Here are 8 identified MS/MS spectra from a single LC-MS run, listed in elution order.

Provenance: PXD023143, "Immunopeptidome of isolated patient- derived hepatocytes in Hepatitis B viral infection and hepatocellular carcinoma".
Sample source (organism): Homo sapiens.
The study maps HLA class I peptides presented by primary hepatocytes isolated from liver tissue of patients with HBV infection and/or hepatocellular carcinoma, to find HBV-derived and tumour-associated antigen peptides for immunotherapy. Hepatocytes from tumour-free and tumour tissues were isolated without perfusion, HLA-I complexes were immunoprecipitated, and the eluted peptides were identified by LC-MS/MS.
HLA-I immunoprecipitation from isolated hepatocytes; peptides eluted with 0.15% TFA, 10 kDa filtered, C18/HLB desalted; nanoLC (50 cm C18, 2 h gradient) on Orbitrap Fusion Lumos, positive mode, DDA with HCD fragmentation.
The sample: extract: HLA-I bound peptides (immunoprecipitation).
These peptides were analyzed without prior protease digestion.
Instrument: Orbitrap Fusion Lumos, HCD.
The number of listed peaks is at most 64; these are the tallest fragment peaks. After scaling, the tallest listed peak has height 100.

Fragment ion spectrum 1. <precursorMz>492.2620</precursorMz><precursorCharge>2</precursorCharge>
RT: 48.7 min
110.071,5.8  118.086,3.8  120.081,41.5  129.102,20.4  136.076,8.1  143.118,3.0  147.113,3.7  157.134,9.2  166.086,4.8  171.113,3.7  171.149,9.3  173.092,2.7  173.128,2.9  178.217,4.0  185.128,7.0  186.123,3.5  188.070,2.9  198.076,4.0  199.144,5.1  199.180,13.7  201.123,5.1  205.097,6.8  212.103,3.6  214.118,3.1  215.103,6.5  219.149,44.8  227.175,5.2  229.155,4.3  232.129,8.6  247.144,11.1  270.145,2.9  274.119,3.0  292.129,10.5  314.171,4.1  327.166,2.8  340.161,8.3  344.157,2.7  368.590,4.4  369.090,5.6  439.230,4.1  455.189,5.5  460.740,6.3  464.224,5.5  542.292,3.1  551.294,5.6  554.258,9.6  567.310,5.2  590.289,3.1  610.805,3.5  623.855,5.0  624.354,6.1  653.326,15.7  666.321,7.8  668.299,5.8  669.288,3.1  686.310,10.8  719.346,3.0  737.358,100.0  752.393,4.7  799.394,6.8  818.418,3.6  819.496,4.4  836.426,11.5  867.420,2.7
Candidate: VVDPNQVNV (90%)
Molecular formula: C42H70N12O15
Precursor error: +1.1 ppm
Marked peaks:
118.086 → y1
171.149 → a2
199.144 → b2
214.118 → y2-H2O
215.103 → y2-NH3
232.129 → y2
314.171 → b3
653.326 → b6
752.393 → b7
867.420 → y8-NH3

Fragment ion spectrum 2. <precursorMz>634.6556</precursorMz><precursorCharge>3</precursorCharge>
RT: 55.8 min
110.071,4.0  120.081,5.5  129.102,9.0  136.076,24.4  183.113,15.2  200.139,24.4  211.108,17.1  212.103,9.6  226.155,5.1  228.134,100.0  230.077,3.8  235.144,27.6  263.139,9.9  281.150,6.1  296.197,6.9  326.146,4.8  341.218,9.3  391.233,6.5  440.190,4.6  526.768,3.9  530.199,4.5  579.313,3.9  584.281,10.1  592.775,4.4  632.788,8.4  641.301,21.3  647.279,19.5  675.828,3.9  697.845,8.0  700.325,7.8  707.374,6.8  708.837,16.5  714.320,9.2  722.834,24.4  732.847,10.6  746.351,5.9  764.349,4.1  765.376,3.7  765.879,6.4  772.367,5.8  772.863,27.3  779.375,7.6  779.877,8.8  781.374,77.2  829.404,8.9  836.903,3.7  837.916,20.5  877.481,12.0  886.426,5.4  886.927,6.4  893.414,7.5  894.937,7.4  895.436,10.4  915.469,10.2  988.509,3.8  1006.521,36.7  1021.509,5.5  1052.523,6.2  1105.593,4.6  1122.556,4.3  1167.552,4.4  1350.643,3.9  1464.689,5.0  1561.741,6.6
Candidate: INLPNNNTKFVHDNYV (99%)
Molecular formula: C85H128N24O26
Precursor error: +1.0 ppm
Marked peaks:
110.071 → imm H
120.081 → imm F
136.076 → imm Y
200.139 → a2
211.108 → b2-NH3
212.103 → int. PN
228.134 → b2
230.077 → int. DN
263.139 → y2-H2O
281.150 → y2
326.146 → int. PNN
341.218 → b3
440.190 → int. PNNN
530.199 → int. HDNY
647.279 → y5
675.828 → y11 2+
732.847 → y12 2+
746.351 → y6
772.367 → y13-H2O 2+
772.863 → y13-NH3 2+
781.374 → y13 2+
829.404 → y14-NH3 2+
837.916 → y14 2+
886.426 → y15-NH3 2+
886.927 → y15-NH3 2+ M+1
893.414 → y7
894.937 → y15 2+
895.436 → y15 2+ M+1
1021.509 → y8
1122.556 → y9
1350.643 → y11
1464.689 → y12
1561.741 → y13

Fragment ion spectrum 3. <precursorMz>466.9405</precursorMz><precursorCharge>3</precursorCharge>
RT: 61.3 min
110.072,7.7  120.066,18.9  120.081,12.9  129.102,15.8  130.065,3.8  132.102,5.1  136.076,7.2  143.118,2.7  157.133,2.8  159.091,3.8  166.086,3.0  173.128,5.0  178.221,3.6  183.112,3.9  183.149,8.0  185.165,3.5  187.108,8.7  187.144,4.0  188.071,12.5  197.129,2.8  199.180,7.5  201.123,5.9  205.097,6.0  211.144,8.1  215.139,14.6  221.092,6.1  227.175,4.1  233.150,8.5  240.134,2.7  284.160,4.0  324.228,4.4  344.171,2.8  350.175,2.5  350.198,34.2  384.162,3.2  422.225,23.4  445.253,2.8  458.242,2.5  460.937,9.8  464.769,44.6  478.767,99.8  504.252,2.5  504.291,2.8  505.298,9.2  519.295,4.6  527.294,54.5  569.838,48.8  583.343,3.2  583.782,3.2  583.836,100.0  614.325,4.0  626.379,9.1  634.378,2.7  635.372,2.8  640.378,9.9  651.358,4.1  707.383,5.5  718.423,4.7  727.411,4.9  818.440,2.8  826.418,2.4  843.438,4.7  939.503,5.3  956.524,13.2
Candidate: RRTAVDSGIPLLT (99%)
Molecular formula: C60H107N19O19
Precursor error: +0.4 ppm
Marked peaks:
120.066 → y1
183.149 → int. IP-CO
199.180 → int. LL-CO
211.144 → int. IP
215.139 → y2-H2O
227.175 → int. LL
233.150 → y2
324.228 → int. IPL
350.198 → b6 2+
422.225 → b8 2+
460.937 → prec-H2O 3+
478.767 → b9 2+
527.294 → b10 2+
583.836 → b11 2+
640.378 → b12 2+
826.418 → b8-NH3
843.438 → b8
939.503 → b9-NH3
956.524 → b9

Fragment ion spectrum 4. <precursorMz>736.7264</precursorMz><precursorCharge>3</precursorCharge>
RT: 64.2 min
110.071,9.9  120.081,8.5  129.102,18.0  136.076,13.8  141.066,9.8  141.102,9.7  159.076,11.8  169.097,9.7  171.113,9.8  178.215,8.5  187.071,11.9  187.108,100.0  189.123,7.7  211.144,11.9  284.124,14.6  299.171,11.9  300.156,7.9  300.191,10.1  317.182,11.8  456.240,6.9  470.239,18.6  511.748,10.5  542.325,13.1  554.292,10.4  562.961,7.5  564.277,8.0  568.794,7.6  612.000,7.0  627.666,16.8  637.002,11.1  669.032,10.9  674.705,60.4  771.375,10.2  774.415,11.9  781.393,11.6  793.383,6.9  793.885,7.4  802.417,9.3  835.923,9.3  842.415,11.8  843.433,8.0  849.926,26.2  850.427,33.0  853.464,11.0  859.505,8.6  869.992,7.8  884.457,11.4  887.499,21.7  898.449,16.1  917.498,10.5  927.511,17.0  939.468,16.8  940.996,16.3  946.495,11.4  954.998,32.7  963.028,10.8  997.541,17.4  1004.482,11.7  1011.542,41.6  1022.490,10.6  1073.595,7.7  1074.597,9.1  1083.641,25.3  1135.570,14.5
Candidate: IGENVDEKHLPTLDHPIIPA (90%)
Molecular formula: C99H158N26O31
Precursor error: -0.6 ppm
Marked peaks:
110.071 → imm H
169.097 → y2-H2O
171.113 → b2
187.108 → y2
300.156 → b3
300.191 → y3
511.748 → b9 2+
564.277 → int. PTLDH
781.393 → b14 2+
849.926 → b15 2+
850.427 → b15 2+ M+1
898.449 → b16 2+
946.495 → b17-NH3 2+
954.998 → b17 2+
1004.482 → b9-H2O
1011.542 → b18 2+
1022.490 → b9
1073.595 → y10
1074.597 → y10 M+1
1135.570 → b10

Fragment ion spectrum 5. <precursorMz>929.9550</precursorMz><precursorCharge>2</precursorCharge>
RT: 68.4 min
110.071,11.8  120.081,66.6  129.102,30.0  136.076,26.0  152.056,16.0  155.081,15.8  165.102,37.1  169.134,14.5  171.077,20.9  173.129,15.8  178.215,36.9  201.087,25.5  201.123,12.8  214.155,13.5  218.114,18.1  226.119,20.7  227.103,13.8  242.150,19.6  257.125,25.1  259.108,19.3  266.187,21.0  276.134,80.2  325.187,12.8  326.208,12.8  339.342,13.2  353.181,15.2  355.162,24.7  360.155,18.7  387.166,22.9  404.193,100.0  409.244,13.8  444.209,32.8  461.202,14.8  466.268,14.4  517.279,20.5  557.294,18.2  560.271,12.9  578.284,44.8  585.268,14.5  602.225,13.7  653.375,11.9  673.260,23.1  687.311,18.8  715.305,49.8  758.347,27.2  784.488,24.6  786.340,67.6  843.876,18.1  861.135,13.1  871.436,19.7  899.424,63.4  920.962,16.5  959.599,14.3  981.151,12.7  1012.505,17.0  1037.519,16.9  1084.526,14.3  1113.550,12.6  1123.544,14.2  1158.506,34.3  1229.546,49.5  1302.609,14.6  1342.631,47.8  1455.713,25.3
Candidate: FQQILAGEYDHLPEQA (99%)
Molecular formula: C84H123N21O27
Precursor error: +3.1 ppm
Marked peaks:
110.071 → imm H
120.081 → imm F
136.076 → imm Y
201.087 → y2-NH3
218.114 → y2
242.150 → int. LAG
259.108 → b2-NH3
276.134 → b2
355.162 → int. PEQ
387.166 → b3-NH3
404.193 → b3
444.209 → y4
517.279 → b4
557.294 → y5
1158.506 → y10
1229.546 → y11
1302.609 → b11
1342.631 → y12
1455.713 → y13

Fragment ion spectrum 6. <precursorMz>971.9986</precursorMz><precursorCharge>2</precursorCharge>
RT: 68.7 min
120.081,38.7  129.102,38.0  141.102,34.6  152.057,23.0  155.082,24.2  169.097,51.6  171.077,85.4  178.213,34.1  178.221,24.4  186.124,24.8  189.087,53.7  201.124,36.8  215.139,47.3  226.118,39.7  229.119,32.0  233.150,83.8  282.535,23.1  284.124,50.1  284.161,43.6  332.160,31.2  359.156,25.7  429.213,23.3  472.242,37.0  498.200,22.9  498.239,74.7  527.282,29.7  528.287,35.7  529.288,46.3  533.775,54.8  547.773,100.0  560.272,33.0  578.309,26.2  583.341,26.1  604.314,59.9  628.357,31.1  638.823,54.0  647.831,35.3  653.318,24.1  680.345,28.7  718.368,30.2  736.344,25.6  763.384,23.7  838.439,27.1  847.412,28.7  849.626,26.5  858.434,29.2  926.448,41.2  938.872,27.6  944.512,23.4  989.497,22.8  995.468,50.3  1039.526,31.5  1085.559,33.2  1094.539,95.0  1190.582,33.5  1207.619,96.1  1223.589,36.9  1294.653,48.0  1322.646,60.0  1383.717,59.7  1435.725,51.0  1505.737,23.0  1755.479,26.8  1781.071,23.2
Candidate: LDPAYGQINHNVLSTSTL (90%)
Molecular formula: C85H135N23O29
Precursor error: +1.6 ppm
Marked peaks:
201.124 → a2
215.139 → y2-H2O
229.119 → b2
233.150 → y2
284.124 → int. DPA
332.160 → int. PAY
560.272 → b5
653.318 → b12-NH3 2+
718.368 → b13 2+
847.412 → b16-NH3 2+
858.434 → b8
1085.559 → y10
1223.589 → b11
1294.653 → a12
1322.646 → b12
1383.717 → y13
1435.725 → b13
1505.737 → b14-NH3

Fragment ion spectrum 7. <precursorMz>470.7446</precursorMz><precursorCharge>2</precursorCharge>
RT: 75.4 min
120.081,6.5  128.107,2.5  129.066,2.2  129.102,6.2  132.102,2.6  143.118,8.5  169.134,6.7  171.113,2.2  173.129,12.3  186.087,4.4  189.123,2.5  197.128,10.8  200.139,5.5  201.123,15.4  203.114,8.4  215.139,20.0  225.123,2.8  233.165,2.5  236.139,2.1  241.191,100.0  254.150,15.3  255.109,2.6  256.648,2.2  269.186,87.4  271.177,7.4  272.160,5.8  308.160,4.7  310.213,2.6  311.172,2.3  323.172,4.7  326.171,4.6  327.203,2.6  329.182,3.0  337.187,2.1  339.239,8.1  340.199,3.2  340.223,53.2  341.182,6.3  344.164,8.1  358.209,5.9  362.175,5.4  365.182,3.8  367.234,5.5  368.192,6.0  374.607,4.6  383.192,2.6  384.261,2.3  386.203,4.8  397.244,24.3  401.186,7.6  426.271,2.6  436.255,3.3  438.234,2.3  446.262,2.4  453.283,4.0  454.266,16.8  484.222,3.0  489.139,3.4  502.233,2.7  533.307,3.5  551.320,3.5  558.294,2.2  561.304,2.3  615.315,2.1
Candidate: [Gln->pyro-Glu]-QLTGPVM[Oxidation]PV (90%)
Molecular formula: C42H69N9O13S
Precursor error: +1.2 ppm
Marked peaks:
197.128 → a2
215.139 → y2
225.123 → b2
308.160 → b3-H2O
326.171 → b3
344.164 → y3-H2O
362.175 → y3
365.182 → b4-H2O
383.192 → b4
397.244 → y4-CH4SO
551.320 → y6-CH4SO
558.294 → y5
561.304 → b6-H2O
615.315 → y6

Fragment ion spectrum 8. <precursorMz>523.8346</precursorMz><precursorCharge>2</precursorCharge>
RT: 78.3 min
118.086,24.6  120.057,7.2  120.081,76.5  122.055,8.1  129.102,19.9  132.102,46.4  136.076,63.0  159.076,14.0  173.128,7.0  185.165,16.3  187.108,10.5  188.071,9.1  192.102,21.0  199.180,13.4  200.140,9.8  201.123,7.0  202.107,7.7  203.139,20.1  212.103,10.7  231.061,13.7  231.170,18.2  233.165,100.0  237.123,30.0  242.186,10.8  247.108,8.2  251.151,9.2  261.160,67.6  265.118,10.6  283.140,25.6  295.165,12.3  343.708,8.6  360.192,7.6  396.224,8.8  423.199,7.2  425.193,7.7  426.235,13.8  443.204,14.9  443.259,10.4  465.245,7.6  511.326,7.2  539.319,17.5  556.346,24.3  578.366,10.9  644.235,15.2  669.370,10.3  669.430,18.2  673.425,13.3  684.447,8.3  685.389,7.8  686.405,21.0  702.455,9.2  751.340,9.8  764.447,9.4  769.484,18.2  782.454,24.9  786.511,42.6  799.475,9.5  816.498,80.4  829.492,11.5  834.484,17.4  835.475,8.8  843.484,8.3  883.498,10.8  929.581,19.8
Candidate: FLIKSINLV (99%)
Molecular formula: C51H87N11O12
Precursor error: +1.0 ppm
Marked peaks:
118.086 → y1
120.081 → imm F
173.128 → int. SI-CO
201.123 → int. SI
231.170 → y2
233.165 → a2
242.186 → int. IK
261.160 → b2
443.259 → int. KSIN
673.425 → y6
684.447 → b6-H2O
702.455 → b6
769.484 → y7-NH3
786.511 → y7
799.475 → b7-NH3
816.498 → b7
929.581 → b8